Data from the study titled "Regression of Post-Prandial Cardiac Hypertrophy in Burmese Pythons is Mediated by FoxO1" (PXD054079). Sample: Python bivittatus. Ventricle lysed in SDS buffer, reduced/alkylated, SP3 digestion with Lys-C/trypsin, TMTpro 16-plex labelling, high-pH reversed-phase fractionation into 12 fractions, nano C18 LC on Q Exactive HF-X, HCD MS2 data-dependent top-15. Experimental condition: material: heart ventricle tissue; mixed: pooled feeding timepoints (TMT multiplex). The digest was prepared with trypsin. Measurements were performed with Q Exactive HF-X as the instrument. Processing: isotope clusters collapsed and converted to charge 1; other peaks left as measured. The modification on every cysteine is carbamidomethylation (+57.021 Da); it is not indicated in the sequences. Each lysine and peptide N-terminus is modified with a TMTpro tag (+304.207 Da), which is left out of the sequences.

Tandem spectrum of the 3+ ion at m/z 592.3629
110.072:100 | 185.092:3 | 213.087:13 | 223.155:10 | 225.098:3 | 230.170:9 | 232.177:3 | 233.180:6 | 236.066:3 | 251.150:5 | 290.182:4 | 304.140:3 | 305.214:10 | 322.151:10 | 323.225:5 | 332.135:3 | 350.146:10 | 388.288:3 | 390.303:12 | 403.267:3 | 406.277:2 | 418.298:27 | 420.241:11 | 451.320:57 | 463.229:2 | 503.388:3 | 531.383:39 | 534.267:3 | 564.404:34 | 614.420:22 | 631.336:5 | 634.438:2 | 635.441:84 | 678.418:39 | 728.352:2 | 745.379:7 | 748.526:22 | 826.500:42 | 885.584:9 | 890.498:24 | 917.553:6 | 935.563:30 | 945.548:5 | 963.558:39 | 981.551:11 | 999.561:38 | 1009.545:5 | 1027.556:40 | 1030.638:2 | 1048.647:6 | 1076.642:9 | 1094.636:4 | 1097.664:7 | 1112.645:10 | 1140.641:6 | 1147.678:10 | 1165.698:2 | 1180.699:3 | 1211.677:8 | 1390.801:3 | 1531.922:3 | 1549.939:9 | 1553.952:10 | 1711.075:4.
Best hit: ILM(ox)PDHIAIK
P(correct): 0.99
Lower-ranked matches: none close
Elemental formula: C69[13C]14H141N15[15N]4O20S
Precursor error: -0.2 ppm
Intensity explained: 81%
Bonds covered: 8 of 9
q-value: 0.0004
Source protein: Titin (TTN, A0A9F5I8Y1)
Measured neutral mass: 1774.067 Da
Residues whose order the peaks leave open: P4-D5
Interpreted peaks: H immonium at 110.07; PD-CO internal at 185.09; PD internal at 213.09; HI-CO internal at 223.16; HI internal at 251.15; cleaved tag at 305.21; PDH internal at 350.15; a1 at 390.30; b1 at 418.30; y1 at 451.32; PDHI internal at 463.23; a2 at 503.39; b2 at 531.38; PDHIA internal at 534.27; y2 at 564.40; b3-CH4SO at 614.42; y3 at 635.44; b3 at 678.42; y4 at 748.53; b5-CH4SO at 826.50; y5 at 885.58; b5 at 890.50; b6-CH4SO at 963.56; a6 at 999.56; b6-H2O at 1009.55; b6 at 1027.56; b7-CH4SO at 1076.64; y7 at 1097.66; a7 at 1112.65; b7 at 1140.64; b8-CH4SO at 1147.68; y8-CH4SO at 1180.70; b8 at 1211.68